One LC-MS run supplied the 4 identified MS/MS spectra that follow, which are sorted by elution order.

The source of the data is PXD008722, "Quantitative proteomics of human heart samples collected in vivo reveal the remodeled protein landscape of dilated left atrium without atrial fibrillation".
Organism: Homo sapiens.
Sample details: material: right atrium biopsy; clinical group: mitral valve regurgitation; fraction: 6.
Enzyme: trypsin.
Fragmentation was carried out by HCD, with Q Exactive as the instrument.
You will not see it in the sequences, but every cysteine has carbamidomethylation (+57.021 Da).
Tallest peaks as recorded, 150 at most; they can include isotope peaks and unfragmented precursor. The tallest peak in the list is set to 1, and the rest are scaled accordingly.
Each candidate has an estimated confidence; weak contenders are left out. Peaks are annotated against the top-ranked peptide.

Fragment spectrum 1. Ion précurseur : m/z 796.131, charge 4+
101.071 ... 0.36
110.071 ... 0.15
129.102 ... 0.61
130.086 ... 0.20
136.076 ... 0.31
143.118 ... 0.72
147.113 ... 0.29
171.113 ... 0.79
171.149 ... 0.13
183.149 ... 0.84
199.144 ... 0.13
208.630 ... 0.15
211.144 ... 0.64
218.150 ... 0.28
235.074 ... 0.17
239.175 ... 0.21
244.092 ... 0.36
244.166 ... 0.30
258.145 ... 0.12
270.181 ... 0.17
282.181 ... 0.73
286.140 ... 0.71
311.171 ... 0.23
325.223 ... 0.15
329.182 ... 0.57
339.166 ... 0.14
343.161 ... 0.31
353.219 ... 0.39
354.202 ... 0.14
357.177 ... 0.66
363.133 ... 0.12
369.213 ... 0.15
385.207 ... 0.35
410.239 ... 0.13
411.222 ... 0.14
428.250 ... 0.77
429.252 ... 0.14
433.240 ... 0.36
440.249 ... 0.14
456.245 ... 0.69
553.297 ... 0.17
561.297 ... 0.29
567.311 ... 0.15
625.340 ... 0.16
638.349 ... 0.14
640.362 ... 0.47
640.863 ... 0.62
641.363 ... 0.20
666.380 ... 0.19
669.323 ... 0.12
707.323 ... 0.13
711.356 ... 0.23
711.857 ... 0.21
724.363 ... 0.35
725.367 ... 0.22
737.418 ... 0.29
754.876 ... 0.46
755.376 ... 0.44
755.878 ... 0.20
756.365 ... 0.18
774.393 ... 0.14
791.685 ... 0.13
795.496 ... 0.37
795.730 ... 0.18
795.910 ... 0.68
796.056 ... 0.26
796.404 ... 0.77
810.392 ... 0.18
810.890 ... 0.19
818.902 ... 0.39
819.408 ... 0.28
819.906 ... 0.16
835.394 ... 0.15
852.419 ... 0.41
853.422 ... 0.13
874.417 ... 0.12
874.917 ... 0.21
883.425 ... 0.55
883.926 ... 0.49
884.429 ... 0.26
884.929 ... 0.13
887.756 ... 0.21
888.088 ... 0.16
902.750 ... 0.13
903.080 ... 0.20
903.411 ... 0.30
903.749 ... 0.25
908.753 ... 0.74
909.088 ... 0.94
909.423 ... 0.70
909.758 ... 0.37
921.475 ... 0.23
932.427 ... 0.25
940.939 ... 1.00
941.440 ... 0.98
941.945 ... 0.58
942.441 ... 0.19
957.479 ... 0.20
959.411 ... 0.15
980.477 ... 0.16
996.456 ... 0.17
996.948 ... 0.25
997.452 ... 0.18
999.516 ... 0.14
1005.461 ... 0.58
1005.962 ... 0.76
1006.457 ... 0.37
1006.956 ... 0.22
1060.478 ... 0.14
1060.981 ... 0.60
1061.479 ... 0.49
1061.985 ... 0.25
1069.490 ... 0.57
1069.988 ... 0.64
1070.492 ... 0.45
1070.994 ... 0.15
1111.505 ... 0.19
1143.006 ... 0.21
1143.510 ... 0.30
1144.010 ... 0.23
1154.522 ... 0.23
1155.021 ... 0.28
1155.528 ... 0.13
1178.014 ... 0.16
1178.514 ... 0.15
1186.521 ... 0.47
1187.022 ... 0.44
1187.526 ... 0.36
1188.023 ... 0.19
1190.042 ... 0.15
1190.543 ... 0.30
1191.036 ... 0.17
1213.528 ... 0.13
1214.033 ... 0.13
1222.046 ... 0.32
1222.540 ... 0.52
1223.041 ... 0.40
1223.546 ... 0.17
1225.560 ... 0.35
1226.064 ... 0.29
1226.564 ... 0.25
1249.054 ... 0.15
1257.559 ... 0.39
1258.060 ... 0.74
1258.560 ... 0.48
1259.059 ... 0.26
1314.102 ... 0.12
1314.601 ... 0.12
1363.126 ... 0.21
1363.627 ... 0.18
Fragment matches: y1 at 147.113 | y2 at 218.150 | y4 at 433.240 | y5 at 561.297 | y6 at 724.363 | y7 at 852.419 | y8 at 980.477 | y12(2+) at 711.356 | y13(2+) at 754.876 | y14(2+) at 818.902 | y15(2+) at 883.425 | y16(2+) at 940.939 | y17(2+) at 1005.461 | y18(2+) at 1069.490 | y19(2+) at 1143.006 | y20(2+) at 1186.521 | y21(2+) at 1222.046 | y22(2+) at 1257.559 | y23(2+) at 1314.102 | y24(3+) at 908.753 | b2 at 171.113 | b3 at 286.140 | b4 at 343.161 | b5 at 456.245 | b6 at 553.297 | b7 at 666.380 | b8 at 737.418 | y1-18 at 129.102 | y1-17 at 130.086 | y3-17 at 329.182 | y7-17 at 835.394 | y14-17(2+) at 810.392 | y15-18(2+) at 874.417 | y15-17(2+) at 874.917 | y16-17(2+) at 932.427 | y17-18(2+) at 996.456 | y17-17(2+) at 996.948 | y18-18(2+) at 1060.478 | y18-17(2+) at 1060.981 | y20-64(2+) at 1154.522 | y20-17(2+) at 1178.014 | y21-64(2+) at 1190.042 | y21-17(2+) at 1213.528 | y22-64(2+) at 1225.560 | y22-17(2+) at 1249.054 | a2 at 143.118 | a3 at 258.145 | a5 at 428.250 | LP-28 internal at 183.149 | LP internal at 211.144 | SM(+15.99) internal at 235.074 | ADG internal at 244.092 | PLA internal at 282.181 | PLAA internal at 353.219 | DLQ internal at 357.177 | SM(+15.99)Q internal at 363.133 | PLAAS internal at 440.249 | Imm-Q at 101.071 | Imm-Y at 136.076 | a5 M+1 at 429.252 | y12(2+) M+1 at 711.857 | y6 M+1 at 725.367 | y13(2+) M+1 at 755.376 | y13(2+) M+2 at 755.878 | y14-17(2+) M+1 at 810.890 | y14(2+) M+1 at 819.408 | y14(2+) M+2 at 819.906 | y7 M+1 at 853.422 | y15(2+) M+1 at 883.926 | y15(2+) M+2 at 884.429 | y15(2+) M+3 at 884.929 | y24(3+) M+1 at 909.088 | y24(3+) M+2 at 909.423 | y24(3+) M+3 at 909.758 | y16(2+) M+1 at 941.440 | y16(2+) M+2 at 941.945 | y16(2+) M+3 at 942.441 | y17-17(2+) M+1 at 997.452 | y17(2+) M+1 at 1005.962 | y17(2+) M+2 at 1006.457 | y17(2+) M+3 at 1006.956 | y18-17(2+) M+1 at 1061.479 | y18-17(2+) M+2 at 1061.985 | y18(2+) M+1 at 1069.988 | y18(2+) M+2 at 1070.492 | y18(2+) M+3 at 1070.994 | y19(2+) M+1 at 1143.510 | y19(2+) M+2 at 1144.010 | y20-64(2+) M+1 at 1155.021 | y20-64(2+) M+2 at 1155.528 | y20-17(2+) M+1 at 1178.514 | y20(2+) M+1 at 1187.022 | y20(2+) M+2 at 1187.526 | y20(2+) M+3 at 1188.023 | y21-64(2+) M+1 at 1190.543 | y21-64(2+) M+2 at 1191.036 | y21-17(2+) M+1 at 1214.033 | y21(2+) M+1 at 1222.540 | y21(2+) M+2 at 1223.041 | y21(2+) M+3 at 1223.546 | y22-64(2+) M+1 at 1226.064 | y22-64(2+) M+2 at 1226.564 | y22(2+) M+1 at 1258.060 | y22(2+) M+2 at 1258.560 | y22(2+) M+3 at 1259.059 | y23(2+) M+1 at 1314.601
Possible sequences:
* VADGLPLAASM(+15.99)QEDEQSGRDLQQYQSQAK picked at isotope +2 | 0.99

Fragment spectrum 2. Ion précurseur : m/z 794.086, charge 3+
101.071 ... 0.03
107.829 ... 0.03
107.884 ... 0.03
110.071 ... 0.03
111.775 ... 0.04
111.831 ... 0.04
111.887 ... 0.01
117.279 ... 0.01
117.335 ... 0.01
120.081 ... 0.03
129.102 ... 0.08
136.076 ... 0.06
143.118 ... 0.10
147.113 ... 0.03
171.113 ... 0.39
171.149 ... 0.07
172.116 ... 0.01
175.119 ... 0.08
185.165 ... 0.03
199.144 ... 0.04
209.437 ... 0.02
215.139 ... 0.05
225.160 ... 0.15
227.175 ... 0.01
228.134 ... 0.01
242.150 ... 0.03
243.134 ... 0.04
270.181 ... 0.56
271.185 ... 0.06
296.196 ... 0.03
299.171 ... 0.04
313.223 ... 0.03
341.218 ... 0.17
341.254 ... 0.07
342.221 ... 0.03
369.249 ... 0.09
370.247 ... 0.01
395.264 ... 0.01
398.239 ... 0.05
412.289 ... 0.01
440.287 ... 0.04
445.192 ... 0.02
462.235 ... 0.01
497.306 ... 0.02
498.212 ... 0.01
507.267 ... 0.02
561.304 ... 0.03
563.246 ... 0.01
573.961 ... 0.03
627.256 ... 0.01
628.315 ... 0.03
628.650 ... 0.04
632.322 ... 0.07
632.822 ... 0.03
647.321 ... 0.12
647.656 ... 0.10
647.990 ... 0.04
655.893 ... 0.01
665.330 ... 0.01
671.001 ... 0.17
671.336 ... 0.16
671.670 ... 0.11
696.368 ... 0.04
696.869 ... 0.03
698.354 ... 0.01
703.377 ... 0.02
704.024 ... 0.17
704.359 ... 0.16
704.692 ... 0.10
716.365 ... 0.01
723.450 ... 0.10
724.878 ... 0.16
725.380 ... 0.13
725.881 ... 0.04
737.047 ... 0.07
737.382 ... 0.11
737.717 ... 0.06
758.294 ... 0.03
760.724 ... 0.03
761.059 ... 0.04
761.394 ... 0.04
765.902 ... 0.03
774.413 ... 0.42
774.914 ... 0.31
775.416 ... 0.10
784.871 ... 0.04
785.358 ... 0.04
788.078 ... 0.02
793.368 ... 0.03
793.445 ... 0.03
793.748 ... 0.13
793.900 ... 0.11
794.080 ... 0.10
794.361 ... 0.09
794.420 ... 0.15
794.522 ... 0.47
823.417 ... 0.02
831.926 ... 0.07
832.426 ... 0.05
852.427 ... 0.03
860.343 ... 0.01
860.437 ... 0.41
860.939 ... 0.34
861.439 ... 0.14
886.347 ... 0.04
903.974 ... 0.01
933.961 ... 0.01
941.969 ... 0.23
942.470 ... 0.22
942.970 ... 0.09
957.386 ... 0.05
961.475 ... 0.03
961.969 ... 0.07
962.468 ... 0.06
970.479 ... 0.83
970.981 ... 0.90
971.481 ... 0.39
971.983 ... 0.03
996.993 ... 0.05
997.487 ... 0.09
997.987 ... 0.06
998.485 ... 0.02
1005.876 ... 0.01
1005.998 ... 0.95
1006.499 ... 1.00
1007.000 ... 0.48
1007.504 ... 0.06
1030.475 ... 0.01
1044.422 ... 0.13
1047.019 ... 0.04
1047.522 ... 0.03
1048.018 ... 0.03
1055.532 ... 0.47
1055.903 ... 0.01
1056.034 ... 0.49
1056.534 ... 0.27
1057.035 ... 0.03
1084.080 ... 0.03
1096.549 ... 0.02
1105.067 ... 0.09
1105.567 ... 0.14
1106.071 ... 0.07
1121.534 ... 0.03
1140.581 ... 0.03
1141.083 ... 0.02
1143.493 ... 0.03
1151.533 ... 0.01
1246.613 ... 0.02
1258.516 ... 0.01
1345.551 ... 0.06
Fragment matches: y1 at 175.119 | y5 at 507.267 | y12(2+) at 632.322 | y13(2+) at 696.368 | y14(2+) at 724.878 | y15(2+) at 774.413 | y16(2+) at 831.926 | y17(2+) at 860.437 | y18(2+) at 941.969 | y19(2+) at 970.479 | y20(2+) at 1005.998 | y21(2+) at 1055.532 | y21(3+) at 704.024 | y22(2+) at 1105.067 | y22(3+) at 737.047 | y23(2+) at 1140.581 | y23(3+) at 760.724 | b2 at 171.113 | b3 at 270.181 | b4 at 369.249 | b5 at 440.287 | b6 at 497.306 | y12-17 at 1246.613 | y14-17(2+) at 716.365 | y15-17(2+) at 765.902 | y16-17(2+) at 823.417 | y19-18(2+) at 961.475 | y19-17(2+) at 961.969 | y20-18(2+) at 996.993 | y20-17(2+) at 997.487 | y21-17(2+) at 1047.019 | y22-17(2+) at 1096.549 | a2 at 143.118 | a4 at 341.254 | a5 at 412.289 | parent-17(3+) at 788.078 | parent(3+) at 793.748 | VV-28 internal at 171.149 | VV internal at 199.144 | VAG internal at 228.134 | AVVA internal at 341.218 | Imm-Q at 101.071 | Imm-F at 120.081 | Imm-Y at 136.076 | b2 M+1 at 172.116 | b3 M+1 at 271.185 | AVVA internal M+1 at 342.221 | y12(2+) M+1 at 632.822 | y13(2+) M+1 at 696.869 | y21(3+) M+1 at 704.359 | y21(3+) M+2 at 704.692 | y14(2+) M+1 at 725.380 | y14(2+) M+2 at 725.881 | y22(3+) M+1 at 737.382 | y22(3+) M+2 at 737.717 | y23(3+) M+1 at 761.059 | y23(3+) M+2 at 761.394 | y15(2+) M+1 at 774.914 | y15(2+) M+2 at 775.416 | parent(3+) M+1 at 794.080 | parent(3+) M+2 at 794.420 | y16(2+) M+1 at 832.426 | y17(2+) M+1 at 860.939 | y17(2+) M+2 at 861.439 | y18(2+) M+1 at 942.470 | y18(2+) M+2 at 942.970 | y19-17(2+) M+1 at 962.468 | y19(2+) M+1 at 970.981 | y19(2+) M+2 at 971.481 | y19(2+) M+3 at 971.983 | y20-17(2+) M+1 at 997.987 | y20-17(2+) M+2 at 998.485 | y20(2+) M+1 at 1006.499 | y20(2+) M+2 at 1007.000 | y20(2+) M+3 at 1007.504 | y21-17(2+) M+1 at 1047.522 | y21-17(2+) M+2 at 1048.018 | y21(2+) M+1 at 1056.034 | y21(2+) M+2 at 1056.534 | y21(2+) M+3 at 1057.035 | y22(2+) M+1 at 1105.567 | y22(2+) M+2 at 1106.071 | y23(2+) M+1 at 1141.083
Possible sequences:
* VAVVAGYGDVGKGCAQALRGFGAR picked at isotope +1 | 0.99

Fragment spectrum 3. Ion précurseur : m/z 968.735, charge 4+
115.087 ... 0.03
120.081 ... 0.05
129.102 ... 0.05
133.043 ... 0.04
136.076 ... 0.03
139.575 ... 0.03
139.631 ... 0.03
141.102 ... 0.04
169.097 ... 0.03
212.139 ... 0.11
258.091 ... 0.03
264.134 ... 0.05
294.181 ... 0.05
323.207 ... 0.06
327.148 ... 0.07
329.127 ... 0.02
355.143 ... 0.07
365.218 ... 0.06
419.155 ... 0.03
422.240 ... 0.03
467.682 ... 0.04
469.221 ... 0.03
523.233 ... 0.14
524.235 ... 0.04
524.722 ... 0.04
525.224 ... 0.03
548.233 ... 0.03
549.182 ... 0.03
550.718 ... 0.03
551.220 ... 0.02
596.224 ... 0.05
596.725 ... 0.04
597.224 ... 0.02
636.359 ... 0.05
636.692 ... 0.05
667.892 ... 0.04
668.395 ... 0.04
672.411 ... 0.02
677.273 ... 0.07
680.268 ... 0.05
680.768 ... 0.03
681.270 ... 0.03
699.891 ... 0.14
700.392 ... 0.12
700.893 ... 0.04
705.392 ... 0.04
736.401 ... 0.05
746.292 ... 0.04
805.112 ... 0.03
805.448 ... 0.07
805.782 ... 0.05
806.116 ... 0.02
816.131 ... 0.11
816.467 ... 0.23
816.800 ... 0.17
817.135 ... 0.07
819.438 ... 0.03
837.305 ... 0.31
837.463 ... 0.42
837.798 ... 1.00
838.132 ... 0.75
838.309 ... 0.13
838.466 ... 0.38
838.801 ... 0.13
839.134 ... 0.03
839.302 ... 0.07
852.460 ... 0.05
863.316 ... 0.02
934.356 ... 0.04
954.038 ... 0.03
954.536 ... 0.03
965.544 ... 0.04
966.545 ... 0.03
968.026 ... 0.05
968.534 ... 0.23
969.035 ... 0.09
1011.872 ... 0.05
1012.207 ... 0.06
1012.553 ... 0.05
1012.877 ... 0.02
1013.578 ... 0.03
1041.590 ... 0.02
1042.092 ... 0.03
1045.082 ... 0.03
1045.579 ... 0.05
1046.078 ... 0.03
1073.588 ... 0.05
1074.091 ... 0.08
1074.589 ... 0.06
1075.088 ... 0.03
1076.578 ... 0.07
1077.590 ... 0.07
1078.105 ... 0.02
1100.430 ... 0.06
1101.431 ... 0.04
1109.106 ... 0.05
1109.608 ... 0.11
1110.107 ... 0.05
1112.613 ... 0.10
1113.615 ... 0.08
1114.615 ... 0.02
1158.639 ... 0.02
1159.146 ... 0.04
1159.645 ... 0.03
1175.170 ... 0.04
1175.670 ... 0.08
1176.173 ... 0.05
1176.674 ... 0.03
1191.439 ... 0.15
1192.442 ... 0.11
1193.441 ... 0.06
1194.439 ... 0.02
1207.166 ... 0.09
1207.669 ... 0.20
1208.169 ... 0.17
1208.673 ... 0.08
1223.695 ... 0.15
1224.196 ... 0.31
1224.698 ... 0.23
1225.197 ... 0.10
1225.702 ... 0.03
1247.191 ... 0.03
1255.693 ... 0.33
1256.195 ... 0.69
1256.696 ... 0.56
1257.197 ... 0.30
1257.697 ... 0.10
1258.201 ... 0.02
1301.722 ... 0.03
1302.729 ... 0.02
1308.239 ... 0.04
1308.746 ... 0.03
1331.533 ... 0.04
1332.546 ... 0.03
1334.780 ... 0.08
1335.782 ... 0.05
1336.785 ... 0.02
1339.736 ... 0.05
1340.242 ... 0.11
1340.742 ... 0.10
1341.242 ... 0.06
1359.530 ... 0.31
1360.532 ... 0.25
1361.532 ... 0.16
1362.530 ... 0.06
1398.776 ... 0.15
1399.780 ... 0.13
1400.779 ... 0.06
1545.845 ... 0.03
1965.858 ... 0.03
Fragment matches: y6 at 736.401 | y9 at 1076.578 | y11 at 1301.722 | y12 at 1398.776 | y12(2+) at 699.891 | y13 at 1545.845 | y18(2+) at 1045.082 | y19(2+) at 1073.588 | y20(2+) at 1109.106 | y21(2+) at 1158.639 | y22(2+) at 1207.166 | y22(3+) at 805.112 | y23(2+) at 1255.693 | y23(3+) at 837.463 | y25(2+) at 1339.736 | b4 at 548.233 | b5 at 677.273 | b6 at 837.305 | b6(2+) at 419.155 | b7 at 934.356 | b7(2+) at 467.682 | b9 at 1191.439 | b9(2+) at 596.224 | b11 at 1359.530 | b11(2+) at 680.268 | y12-64 at 1334.780 | y12-64(2+) at 667.892 | y19-64(2+) at 1041.590 | y22-64(2+) at 1175.170 | y23-64(2+) at 1223.695 | y23-17(2+) at 1247.191 | a11 at 1331.533 | PPV internal at 294.181 | PPK internal at 323.207 | CPA internal at 329.127 | CPP internal at 355.143 | APPV internal at 365.218 | PPVAG internal at 422.240 | PPCPA internal at 523.233 | CCVE internal at 549.182 | Imm-F at 120.081 | Imm-C(cam) at 133.043 | PPCPA internal M+1 at 524.235 | b9(2+) M+1 at 596.725 | b9(2+) M+2 at 597.224 | y12-64(2+) M+1 at 668.395 | b11(2+) M+1 at 680.768 | b11(2+) M+2 at 681.270 | y12(2+) M+1 at 700.392 | y12(2+) M+2 at 700.893 | y22(3+) M+1 at 805.448 | y22(3+) M+2 at 805.782 | y22(3+) M+3 at 806.116 | y23(3+) M+1 at 837.798 | y23(3+) M+2 at 838.132 | y23(3+) M+3 at 838.466 | y19-64(2+) M+1 at 1042.092 | y18(2+) M+1 at 1045.579 | y18(2+) M+2 at 1046.078 | y19(2+) M+1 at 1074.091 | y19(2+) M+2 at 1074.589 | y19(2+) M+3 at 1075.088 | y9 M+1 at 1077.590 | y20(2+) M+1 at 1109.608 | y20(2+) M+2 at 1110.107 | y21(2+) M+1 at 1159.146 | y21(2+) M+2 at 1159.645 | y22-64(2+) M+1 at 1175.670 | y22-64(2+) M+2 at 1176.173 | y22-64(2+) M+3 at 1176.674 | b9 M+1 at 1192.442 | b9 M+2 at 1193.441 | b9 M+3 at 1194.439 | y22(2+) M+1 at 1207.669 | y22(2+) M+2 at 1208.169 | y22(2+) M+3 at 1208.673 | y23-64(2+) M+1 at 1224.196 | y23-64(2+) M+2 at 1224.698 | y23-64(2+) M+3 at 1225.197 | y23(2+) M+1 at 1256.195 | y23(2+) M+2 at 1256.696 | y23(2+) M+3 at 1257.197 | y11 M+1 at 1302.729 | a11 M+1 at 1332.546 | y12-64 M+1 at 1335.782 | y12-64 M+2 at 1336.785 | y25(2+) M+1 at 1340.242 | y25(2+) M+2 at 1340.742 | y25(2+) M+3 at 1341.242 | b11 M+1 at 1360.532 | b11 M+2 at 1361.532 | b11 M+3 at 1362.530 | y12 M+1 at 1399.780 | y12 M+2 at 1400.779
Possible sequences:
* KCCVECPPCPAPPVAGPSVFLFPPKPKDTLM(+15.99)ISR picked at isotope +3 | 0.99

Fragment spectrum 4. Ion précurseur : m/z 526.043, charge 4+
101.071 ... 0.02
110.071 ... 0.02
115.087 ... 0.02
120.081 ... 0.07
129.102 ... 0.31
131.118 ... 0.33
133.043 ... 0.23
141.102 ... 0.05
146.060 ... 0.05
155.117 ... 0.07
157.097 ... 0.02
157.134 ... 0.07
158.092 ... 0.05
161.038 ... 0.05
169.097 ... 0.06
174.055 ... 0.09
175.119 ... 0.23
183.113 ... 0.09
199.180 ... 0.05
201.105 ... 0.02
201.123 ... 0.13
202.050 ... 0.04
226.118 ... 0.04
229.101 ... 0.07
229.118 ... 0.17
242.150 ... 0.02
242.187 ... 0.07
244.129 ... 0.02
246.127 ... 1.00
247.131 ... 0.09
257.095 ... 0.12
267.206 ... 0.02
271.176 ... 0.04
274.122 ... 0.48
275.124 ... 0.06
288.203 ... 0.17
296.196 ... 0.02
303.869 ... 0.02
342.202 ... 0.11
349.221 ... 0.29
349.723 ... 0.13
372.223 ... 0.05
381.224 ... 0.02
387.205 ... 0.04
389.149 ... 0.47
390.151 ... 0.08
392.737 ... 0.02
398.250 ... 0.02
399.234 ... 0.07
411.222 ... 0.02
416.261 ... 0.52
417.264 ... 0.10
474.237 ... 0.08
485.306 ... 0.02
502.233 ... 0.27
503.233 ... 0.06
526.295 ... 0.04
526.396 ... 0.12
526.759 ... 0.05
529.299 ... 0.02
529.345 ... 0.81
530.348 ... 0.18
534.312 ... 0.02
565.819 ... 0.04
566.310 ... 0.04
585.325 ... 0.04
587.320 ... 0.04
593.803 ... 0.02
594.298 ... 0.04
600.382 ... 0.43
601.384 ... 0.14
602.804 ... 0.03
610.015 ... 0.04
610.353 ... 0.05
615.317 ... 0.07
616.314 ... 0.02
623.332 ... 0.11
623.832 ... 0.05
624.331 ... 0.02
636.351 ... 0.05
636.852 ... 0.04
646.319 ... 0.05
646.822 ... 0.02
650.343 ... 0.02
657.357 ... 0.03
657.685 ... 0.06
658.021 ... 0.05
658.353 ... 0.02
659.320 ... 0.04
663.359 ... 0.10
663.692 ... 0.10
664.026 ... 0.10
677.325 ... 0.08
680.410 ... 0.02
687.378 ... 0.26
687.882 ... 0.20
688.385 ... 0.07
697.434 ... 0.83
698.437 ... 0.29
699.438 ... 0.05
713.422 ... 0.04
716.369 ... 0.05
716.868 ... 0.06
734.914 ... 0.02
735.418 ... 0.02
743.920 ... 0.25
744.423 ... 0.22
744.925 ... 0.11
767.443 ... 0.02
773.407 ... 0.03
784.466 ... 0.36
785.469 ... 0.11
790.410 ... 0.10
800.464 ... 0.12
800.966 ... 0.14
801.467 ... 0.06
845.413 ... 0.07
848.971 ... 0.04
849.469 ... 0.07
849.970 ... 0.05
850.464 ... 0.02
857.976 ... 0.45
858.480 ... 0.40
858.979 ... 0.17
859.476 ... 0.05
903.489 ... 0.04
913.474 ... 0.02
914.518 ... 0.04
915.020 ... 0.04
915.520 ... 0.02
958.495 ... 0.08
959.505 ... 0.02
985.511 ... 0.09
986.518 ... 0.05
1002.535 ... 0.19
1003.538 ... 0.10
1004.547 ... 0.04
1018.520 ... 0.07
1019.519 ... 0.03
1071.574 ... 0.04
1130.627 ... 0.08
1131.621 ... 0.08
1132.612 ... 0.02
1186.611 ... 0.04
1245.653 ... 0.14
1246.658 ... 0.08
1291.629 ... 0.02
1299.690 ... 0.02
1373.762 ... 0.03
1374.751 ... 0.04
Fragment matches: y1 at 175.119 | y2 at 288.203 | y3 at 416.261 | y4 at 529.345 | y5 at 600.382 | y6 at 697.434 | y6(2+) at 349.221 | y7 at 784.466 | y7(2+) at 392.737 | y8 at 1002.535 | y9 at 1130.627 | y9(2+) at 565.819 | y10 at 1245.653 | y10(2+) at 623.332 | y11 at 1373.762 | y11(2+) at 687.378 | y12(2+) at 743.920 | y13(2+) at 800.464 | y14(2+) at 857.976 | y15(2+) at 914.518 | y15(3+) at 610.015 | y16(3+) at 663.359 | b2 at 274.122 | b3 at 387.205 | b4 at 502.233 | b5 at 615.317 | y1-17 at 158.092 | y2-17 at 271.176 | y3-18 at 398.250 | y3-17 at 399.234 | y6-17 at 680.410 | y7-17 at 767.443 | y8-17 at 985.511 | y12-18(2+) at 734.914 | y14-18(2+) at 848.971 | y14-17(2+) at 849.469 | b10-18(2+) at 650.343 | a2 at 246.127 | a4 at 474.237 | a5 at 587.320 | PA-28 internal at 141.102 | PA internal at 169.097 | LD-28 internal at 201.123 | LD internal at 229.118 | LQ internal at 242.150 | LK internal at 242.187 | KD internal at 244.129 | LDI internal at 342.202 | KDK internal at 372.223 | CLD internal at 389.149 | LKDK internal at 485.306 | Imm-Q at 101.071 | Imm-C(cam) at 133.043 | a2 M+1 at 247.131 | b2 M+1 at 275.124 | y6(2+) M+1 at 349.723 | CLD internal M+1 at 390.151 | y3 M+1 at 417.264 | b4 M+1 at 503.233 | y4 M+1 at 530.348 | y5 M+1 at 601.384 | y15(3+) M+1 at 610.353 | b5 M+1 at 616.314 | y10(2+) M+1 at 623.832 | y10(2+) M+2 at 624.331 | y16(3+) M+1 at 663.692 | y16(3+) M+2 at 664.026 | y11(2+) M+1 at 687.882 | y11(2+) M+2 at 688.385 | y6 M+1 at 698.437 | y6 M+2 at 699.438 | y12-18(2+) M+1 at 735.418 | y12(2+) M+1 at 744.423 | y12(2+) M+2 at 744.925 | y7 M+1 at 785.469 | y13(2+) M+1 at 800.966 | y13(2+) M+2 at 801.467 | y14-17(2+) M+1 at 849.970 | y14-17(2+) M+2 at 850.464 | y14(2+) M+1 at 858.480 | y14(2+) M+2 at 858.979 | y14(2+) M+3 at 859.476 | y15(2+) M+1 at 915.020 | y15(2+) M+2 at 915.520 | y8-17 M+1 at 986.518 | y8 M+1 at 1003.538 | y8 M+2 at 1004.547 | y9 M+1 at 1131.621 | y10 M+1 at 1246.658
Possible sequences:
* ICLDILKDKW(+31.99)SPALQIR | 0.90